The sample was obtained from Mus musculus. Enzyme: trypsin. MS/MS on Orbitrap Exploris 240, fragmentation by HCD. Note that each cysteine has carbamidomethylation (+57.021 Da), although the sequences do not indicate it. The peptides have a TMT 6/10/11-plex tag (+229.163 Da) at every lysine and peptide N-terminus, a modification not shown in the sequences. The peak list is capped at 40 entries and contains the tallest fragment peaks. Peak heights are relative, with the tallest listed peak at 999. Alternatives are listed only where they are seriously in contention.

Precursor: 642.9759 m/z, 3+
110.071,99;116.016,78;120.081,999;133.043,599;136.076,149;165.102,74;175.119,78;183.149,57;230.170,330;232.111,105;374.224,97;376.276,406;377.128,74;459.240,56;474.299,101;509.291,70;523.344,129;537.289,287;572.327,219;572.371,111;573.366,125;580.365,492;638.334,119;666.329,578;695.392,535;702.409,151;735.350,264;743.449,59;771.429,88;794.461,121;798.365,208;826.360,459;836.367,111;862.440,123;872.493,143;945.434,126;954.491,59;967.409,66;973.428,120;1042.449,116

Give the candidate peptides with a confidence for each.
GSYECFCVDGFK, 99%

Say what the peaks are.
imm. F 120.081, imm. C(cam) 133.043, imm. Y 136.076, cleaved tag 230.170, b2 374.224, y1 376.276, a3 509.291, y2 523.344, b3 537.289, y3 580.365, a4 638.334, b4 666.329, y4 695.392, y5 794.461, a5 798.365, b5 826.360, a6 945.434, y6 954.491, b6 973.428

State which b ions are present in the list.
b2, b3, b4, b5 and b6.